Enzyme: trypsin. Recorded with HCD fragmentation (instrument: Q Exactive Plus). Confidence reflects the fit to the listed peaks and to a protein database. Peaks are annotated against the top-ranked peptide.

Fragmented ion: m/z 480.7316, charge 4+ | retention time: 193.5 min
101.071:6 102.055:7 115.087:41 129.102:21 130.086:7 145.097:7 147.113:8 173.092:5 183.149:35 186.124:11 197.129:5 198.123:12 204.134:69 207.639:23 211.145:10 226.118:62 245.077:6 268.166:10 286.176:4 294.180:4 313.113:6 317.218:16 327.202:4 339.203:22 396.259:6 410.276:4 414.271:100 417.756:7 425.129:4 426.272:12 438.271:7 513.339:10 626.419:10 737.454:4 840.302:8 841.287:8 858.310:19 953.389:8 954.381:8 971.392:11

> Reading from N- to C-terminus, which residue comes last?
Lysine, i.e. K.

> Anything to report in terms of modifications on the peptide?
Yes: phosphorylation on S5.

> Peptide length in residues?
17 residues long.

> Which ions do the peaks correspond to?
  101.071 Imm-Q
  102.055 Imm-E
  129.102 y1-H2O
  130.086 y1-NH3
  145.097 a2
  147.113 y1
  173.092 b2
  183.149 internal IP-CO
  186.124 y2-H2O
  197.129 internal VP
  198.123 internal PQ-CO
  204.134 y2
  207.639 y4^2
  211.145 internal IP
  226.118 internal PQ
  245.077 internal ED
  268.166 internal PIG
  317.218 y3
  339.203 internal IPQ
  396.259 y4-H2O
  414.271 y4
  417.756 y8-NH3^2
  426.272 y8^2
  438.271 internal PQLV
  513.339 y5
  626.419 y6
  737.454 y7-NH3
  858.310 b8-H3PO4
  971.392 b9-H3PO4

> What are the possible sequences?
ATNES[+79.9663]EDEIPQLVPIGK (very likely); alternatively AT[+79.9663]NESEDEIPQLVPIGK (long shot)

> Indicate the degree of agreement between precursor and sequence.
A theoretical m/z of 480.7304 puts the error at +2.5 ppm.